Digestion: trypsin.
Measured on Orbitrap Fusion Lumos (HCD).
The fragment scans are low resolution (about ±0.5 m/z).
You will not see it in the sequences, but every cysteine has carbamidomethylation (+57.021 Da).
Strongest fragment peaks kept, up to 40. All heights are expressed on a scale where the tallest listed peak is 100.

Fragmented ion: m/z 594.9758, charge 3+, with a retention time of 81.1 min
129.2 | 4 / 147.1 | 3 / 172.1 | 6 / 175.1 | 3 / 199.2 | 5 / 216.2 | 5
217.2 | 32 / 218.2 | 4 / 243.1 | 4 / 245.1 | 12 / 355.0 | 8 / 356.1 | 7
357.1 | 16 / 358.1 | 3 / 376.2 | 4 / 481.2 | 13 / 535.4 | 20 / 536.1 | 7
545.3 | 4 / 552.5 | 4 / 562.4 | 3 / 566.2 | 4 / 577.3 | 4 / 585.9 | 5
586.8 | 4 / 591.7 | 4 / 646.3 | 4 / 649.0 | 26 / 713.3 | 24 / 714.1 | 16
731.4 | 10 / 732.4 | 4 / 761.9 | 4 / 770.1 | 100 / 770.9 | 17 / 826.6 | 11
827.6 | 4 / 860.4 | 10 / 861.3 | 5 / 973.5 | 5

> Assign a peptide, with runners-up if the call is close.
#1 MILENIPNPDREVSR (prob. 99%)

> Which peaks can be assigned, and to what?
770.1	y13 2+
217.2	a2
649.0	y11 2+
713.3	y12 2+
535.4	y9 2+
245.1	b2
826.6	y14 2+
591.7	y10 2+
646.3	y5
175.1	y1